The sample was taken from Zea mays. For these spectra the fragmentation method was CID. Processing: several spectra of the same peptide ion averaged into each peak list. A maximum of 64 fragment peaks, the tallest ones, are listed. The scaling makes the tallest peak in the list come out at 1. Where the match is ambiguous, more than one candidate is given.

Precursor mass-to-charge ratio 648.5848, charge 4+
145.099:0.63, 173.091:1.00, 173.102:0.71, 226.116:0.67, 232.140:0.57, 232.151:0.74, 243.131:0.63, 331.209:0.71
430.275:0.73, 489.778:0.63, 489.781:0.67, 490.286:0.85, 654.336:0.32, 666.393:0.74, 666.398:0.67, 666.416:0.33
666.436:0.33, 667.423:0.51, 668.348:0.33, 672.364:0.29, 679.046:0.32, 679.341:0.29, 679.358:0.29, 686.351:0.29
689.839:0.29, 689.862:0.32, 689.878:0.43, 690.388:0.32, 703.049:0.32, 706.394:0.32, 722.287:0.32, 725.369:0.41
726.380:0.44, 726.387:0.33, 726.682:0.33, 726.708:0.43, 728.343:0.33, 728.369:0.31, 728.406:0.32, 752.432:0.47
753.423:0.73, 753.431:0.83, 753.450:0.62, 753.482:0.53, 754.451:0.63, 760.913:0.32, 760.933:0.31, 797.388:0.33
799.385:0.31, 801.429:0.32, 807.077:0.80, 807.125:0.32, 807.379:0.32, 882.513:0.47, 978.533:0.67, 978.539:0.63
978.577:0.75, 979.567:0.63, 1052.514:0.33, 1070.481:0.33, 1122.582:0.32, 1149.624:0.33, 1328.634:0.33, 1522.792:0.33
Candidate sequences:
#1 TALEAAAEADKAAAASGNPQSHVVVGR (99%)
Calculated mass: 2590.3099 Da; Bonds covered: 13 of 26; Order not shown by the fragments: T1-A2, L3-E4, A5-K11, A15-S16, G17-N18, P19-Q20, H22-V23, G26-R27
Ions assigned: 145.10 (a2), 173.09 (b2), 232.14 (y2), 331.21 (y3), 430.28 (y4), 489.78 (y9(2+)), 654.34 (y13(2+)), 666.40 (y6), 689.86 (y14(2+)), 725.37 (y15(2+)), 726.38 (y23(3+)), 726.71 (y23(3+) 13C), 753.43 (y7), 760.91 (y16(2+)), 807.08 (y25(3+)), 807.38 (b18(2+)), 978.54 (y9), 1122.58 (b24-NH3(2+)), 1149.62 (y11)